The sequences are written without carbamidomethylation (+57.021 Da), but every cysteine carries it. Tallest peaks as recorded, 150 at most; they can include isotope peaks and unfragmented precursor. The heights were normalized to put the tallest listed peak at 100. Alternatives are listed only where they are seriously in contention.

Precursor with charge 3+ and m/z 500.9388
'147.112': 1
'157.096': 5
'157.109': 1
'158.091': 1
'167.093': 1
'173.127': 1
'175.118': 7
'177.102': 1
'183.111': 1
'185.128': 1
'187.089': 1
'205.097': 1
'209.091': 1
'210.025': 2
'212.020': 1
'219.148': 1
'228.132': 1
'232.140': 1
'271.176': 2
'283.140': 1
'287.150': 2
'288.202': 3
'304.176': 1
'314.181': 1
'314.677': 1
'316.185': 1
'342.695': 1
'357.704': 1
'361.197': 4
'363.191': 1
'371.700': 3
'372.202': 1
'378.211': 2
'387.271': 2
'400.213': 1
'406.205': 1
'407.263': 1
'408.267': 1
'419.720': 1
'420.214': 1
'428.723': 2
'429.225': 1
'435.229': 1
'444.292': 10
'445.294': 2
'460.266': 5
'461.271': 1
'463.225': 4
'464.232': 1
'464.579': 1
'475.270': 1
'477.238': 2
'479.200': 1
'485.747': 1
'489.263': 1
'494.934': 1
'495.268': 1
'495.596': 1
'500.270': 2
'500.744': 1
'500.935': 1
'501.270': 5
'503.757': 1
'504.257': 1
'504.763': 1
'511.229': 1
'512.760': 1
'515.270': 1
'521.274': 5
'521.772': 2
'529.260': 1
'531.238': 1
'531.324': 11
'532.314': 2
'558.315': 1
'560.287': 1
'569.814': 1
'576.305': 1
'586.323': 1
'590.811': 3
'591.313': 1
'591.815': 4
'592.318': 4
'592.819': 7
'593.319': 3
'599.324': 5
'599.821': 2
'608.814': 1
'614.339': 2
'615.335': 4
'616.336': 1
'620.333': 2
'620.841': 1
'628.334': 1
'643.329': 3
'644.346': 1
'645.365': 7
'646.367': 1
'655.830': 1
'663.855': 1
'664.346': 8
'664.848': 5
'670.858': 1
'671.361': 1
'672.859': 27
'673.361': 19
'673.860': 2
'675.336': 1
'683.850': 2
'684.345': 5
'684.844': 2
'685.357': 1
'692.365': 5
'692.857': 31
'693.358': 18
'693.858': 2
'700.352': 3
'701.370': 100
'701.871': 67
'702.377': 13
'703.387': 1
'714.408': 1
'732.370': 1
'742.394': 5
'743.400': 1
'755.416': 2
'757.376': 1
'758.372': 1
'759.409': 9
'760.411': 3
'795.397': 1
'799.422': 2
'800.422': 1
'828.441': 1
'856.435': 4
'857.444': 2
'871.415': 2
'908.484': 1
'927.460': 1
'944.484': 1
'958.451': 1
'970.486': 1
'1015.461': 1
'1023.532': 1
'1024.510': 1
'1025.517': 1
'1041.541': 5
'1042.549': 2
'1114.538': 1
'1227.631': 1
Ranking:
1. VGFRPGQGGNSGVLR	confident, 99%
PTMs: none; Calculated monoisotopic mass: 1499.7957 Da; Precursor error: -0.8 ppm; Share of listed intensity explained: 80%; Cleavages seen: 14 of 14; Precursor neutral mass: 1499.795 Da; Peptide ends: one end was not made by the enzyme; Order not fixed by the main ion series: none
Peaks accounted for: 157.10 (b2) | 157.11 (y1-18) | 158.09 (y1-17) | 175.12 (y1) | 177.10 (int. GF-28) | 205.10 (int. GF) | 271.18 (y2-17) | 283.14 (int. PGQ) | 288.20 (y2) | 304.18 (int. FR) | 314.18 (y6-18^2+) | 314.68 (y6-17^2+) | 342.70 (y7-18^2+) | 361.20 (int. GFR) | 363.19 (b7-17^2+) | 371.70 (b7^2+) | 372.20 (b7^2+ iso1) | 387.27 (y3) | 400.21 (b8^2+) | 419.72 (b9-18^2+) | 420.21 (b9-17^2+) | 428.72 (b9^2+) | 429.23 (b9^2+ iso1) | 435.23 (y9-18^2+) | 444.29 (y4) | 445.29 (y4 iso1) | 460.27 (b4) | 461.27 (b4 iso1) | 485.75 (b10^2+) | 494.93 (precursor-18^3+) | 495.27 (precursor-18^3+ iso1) | 500.94 (precursor^3+) | 512.76 (y11-17^2+) | 521.27 (y11^2+) | 521.77 (y11^2+ iso1) | 529.26 (b11^2+) | 531.32 (y5) | 590.81 (y12-17^2+) | 591.31 (y12-17^2+ iso1) | 599.32 (y12^2+) | 599.82 (y12^2+ iso1) | 614.34 (b6) | 628.33 (y6-17) | 645.37 (y6) | 646.37 (y6 iso1) | 664.35 (y13-17^2+) | 664.85 (y13-17^2+ iso1) | 672.86 (y13^2+) | 673.36 (y13^2+ iso1) | 673.86 (y13^2+ iso2) | 685.36 (y7-17) | 692.37 (y14-18^2+) | 692.86 (y14-17^2+) | 693.36 (y14-17^2+ iso1) | 693.86 (y14-17^2+ iso2) | 701.37 (y14^2+) | 701.87 (y14^2+ iso1) | 702.38 (y14^2+ iso2) | 742.39 (b7) | 743.40 (b7 iso1) | 759.41 (y8) | 760.41 (y8 iso1) | 799.42 (b8) | 800.42 (b8 iso1) | 828.44 (a9) | 856.44 (b9) | 857.44 (b9 iso1) | 927.46 (y10-17) | 944.48 (y10) | 970.49 (b10) | 1023.53 (y11-18) | 1024.51 (y11-17) | 1025.52 (y11-17 iso1) | 1041.54 (y11) | 1042.55 (y11 iso1) | 1114.54 (b12)

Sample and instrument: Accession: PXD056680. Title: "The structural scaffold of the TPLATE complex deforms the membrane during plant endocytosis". In terms of species, the sample is from Arabidopsis thaliana. The study determines the structure and flexibility of the plant TPLATE endocytic complex by integrative structural approaches including crosslinking mass spectrometry. The enzyme used for digestion was trypsin.